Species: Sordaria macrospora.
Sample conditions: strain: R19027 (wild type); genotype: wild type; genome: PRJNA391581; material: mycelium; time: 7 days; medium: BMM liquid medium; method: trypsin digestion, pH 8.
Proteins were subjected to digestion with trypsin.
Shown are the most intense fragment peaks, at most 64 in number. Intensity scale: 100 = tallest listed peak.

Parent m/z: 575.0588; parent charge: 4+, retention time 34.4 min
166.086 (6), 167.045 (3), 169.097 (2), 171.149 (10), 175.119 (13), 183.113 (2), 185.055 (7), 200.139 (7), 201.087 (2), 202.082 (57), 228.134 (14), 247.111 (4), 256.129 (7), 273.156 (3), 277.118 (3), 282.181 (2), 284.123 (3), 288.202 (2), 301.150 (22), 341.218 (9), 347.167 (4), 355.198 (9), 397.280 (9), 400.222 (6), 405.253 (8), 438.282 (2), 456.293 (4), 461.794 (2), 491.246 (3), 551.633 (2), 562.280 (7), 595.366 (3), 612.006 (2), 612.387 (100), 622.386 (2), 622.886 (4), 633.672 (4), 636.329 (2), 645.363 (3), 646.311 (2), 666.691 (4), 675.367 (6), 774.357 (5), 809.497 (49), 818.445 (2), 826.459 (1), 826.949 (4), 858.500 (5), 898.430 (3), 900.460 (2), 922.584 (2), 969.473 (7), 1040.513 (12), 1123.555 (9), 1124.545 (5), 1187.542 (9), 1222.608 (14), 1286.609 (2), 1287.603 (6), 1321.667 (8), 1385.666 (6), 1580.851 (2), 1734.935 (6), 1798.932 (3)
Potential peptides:
1. SNVVVM(ox)AATNRPNSIDPALRR - 90%
Molecular formula: C95H165N33O31S
Precursor error: -0.4 ppm
Share of listed intensity explained: 45%
Bonds covered: 8 of 20
From protein: CDC48 protein (SMACR_00109, A0A8S8ZNS3)
Residues: 359-379
Taxon: Sordaria macrospora
Observed mass: 2296.206 Da
Stretches of unproven order: S1-N2, A8-D16, P17-R20
Identified fragments:
- 612.387: y5
- 202.082: b2
- 301.150: b3
- 175.119: y1
- 185.055: b2-17
- 1734.935: y16-64
- 400.222: b4
- 247.111: int(VM(ox))
- 595.366: y5-17
- 273.156: a3
- 1798.932: y16
- 284.123: b3-17
- 1580.851: y14
- 438.282: int(PALR)
- 646.311: b6
- 169.097: int(PA)
- 282.181: int(PAL)
- 826.459: y15^2+